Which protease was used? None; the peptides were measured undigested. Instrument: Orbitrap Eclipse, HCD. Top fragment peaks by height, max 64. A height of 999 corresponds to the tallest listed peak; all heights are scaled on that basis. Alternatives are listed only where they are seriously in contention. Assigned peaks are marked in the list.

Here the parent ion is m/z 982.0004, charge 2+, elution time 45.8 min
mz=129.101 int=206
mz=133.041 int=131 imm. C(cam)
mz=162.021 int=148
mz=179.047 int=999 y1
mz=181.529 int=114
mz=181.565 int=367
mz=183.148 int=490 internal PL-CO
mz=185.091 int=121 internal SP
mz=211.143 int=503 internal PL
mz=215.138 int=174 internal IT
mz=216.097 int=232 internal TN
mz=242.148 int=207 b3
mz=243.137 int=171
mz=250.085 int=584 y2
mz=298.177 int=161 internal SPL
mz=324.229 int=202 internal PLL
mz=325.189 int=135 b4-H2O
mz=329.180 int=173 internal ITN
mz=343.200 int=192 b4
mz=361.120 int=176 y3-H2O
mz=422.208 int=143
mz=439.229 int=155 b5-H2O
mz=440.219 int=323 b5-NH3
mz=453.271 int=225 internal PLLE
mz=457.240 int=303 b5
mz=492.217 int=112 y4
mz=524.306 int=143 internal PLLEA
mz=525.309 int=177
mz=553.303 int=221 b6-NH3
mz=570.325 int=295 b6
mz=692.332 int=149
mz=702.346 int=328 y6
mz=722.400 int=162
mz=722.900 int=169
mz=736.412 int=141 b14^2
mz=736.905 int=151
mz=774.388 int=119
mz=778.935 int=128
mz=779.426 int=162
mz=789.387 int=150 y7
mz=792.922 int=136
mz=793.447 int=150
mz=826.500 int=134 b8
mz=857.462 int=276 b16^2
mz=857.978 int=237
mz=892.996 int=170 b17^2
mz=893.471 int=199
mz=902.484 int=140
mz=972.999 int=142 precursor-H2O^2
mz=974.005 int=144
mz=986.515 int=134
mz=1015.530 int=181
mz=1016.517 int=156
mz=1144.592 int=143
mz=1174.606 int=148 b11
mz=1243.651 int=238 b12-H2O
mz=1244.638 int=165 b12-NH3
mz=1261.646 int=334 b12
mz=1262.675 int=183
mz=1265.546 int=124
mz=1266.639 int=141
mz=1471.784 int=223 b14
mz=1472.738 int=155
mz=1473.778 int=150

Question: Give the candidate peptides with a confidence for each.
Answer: AGITNLKKC[+57.0215]STSPLLEAC[+57.0215]
Estimated confidence: 0.99

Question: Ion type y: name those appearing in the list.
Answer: y1, y2, y4, y6 and y7.

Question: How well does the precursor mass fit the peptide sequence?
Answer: Theory gives m/z 982.0030; the error is then -2.6 ppm.

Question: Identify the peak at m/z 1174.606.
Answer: The peak at m/z 1174.606 is the ion b11, which here means the first 11 residues (AGITNLKKCST), charge 1+.